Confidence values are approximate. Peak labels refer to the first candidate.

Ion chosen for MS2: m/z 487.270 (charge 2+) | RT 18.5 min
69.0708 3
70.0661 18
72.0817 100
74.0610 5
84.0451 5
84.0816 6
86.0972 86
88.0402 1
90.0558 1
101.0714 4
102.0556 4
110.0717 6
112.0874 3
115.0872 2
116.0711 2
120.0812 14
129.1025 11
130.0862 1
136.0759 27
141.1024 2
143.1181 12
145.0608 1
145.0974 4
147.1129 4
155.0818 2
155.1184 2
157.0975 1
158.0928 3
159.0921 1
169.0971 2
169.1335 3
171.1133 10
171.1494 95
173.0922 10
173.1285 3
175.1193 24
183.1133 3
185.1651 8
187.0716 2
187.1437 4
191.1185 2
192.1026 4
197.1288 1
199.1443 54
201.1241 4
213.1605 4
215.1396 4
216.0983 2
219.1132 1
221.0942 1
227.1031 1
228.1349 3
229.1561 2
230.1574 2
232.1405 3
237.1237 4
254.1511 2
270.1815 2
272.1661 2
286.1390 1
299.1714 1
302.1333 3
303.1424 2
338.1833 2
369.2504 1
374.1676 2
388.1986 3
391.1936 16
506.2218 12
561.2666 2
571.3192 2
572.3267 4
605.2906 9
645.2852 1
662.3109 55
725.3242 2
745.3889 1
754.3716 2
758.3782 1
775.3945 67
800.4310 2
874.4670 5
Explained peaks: {"y1": 175.12, "y3": 391.19, "y4": 506.22, "y5": 605.29, "y6": 662.31, "y7": 775.39, "y7++": 388.20, "y8": 874.47, "b2": 199.14, "b4": 369.25, "y1-NH3": 158.09, "y3-NH3": 374.17, "y6-NH3": 645.29, "a2": 171.15, "internal GV-CO": 129.10, "internal IG-CO": 143.12, "internal GV": 157.10, "internal IG": 171.11, "internal VI-CO": 185.17, "internal VI": 213.16, "internal VIG": 270.18, "internal VDS": 302.13, "immonium V": 72.08, "immonium E-H2O": 84.05, "immonium L/I": 86.10, "immonium D": 88.04, "immonium E": 102.06, "immonium R-NH3": 112.09}
First choice: VVIGVDSER
Est. probability: 0.99
Formula: C41H72N12O15; Matched intensity: 75%; Bond coverage: 7 of 8; From protein: UDP-glucose 6-dehydrogenase (MXAN_1048, Q1DDG4); Neutral mass: 972.525 Da

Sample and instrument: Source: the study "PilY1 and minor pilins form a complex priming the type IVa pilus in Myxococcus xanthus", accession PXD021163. The sample was sourced from Myxococcus xanthus DK 1622. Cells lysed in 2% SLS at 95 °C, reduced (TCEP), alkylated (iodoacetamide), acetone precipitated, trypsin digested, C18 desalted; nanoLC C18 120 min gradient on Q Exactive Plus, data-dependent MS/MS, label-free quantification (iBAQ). Cleaved with trypsin.